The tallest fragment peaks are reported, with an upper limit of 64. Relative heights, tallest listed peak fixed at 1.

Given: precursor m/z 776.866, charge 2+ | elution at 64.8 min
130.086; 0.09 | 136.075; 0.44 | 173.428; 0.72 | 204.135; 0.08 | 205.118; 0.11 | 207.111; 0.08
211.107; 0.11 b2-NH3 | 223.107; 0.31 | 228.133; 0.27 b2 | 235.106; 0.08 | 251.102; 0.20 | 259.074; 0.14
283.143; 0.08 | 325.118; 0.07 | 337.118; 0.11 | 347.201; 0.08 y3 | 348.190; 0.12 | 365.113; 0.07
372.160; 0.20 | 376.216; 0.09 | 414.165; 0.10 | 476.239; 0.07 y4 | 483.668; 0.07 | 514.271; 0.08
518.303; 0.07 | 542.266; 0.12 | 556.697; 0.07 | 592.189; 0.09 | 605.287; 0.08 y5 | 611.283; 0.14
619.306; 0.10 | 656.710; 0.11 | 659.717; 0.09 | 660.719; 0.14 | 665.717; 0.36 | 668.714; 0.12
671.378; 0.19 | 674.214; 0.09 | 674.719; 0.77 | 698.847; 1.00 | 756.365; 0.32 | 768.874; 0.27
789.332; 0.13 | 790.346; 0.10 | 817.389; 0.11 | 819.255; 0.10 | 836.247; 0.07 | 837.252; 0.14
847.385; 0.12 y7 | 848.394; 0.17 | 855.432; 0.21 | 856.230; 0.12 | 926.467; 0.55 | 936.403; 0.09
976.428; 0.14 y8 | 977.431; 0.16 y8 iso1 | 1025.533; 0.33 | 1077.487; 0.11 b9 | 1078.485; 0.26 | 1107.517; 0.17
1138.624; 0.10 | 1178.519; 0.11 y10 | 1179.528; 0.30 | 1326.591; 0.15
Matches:
* LNFTTENQEETAR (0.90)
Monoisotopic mass: 1551.7165 Da | Explained intensity: 11% | From protein: Peptidase, U32 family (CLOSTASPAR_05290, C0D7P3) | Protein's organism: [Clostridium] asparagiforme | Observed mass: 1551.717 Da

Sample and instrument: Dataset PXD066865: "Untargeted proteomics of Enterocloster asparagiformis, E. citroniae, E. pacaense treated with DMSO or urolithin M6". Experimental condition: material: cell lysate; treatment: vehicle (DMSO); time: 4 h. Protein digestion was performed with trypsin. Instrument used: Orbitrap Fusion.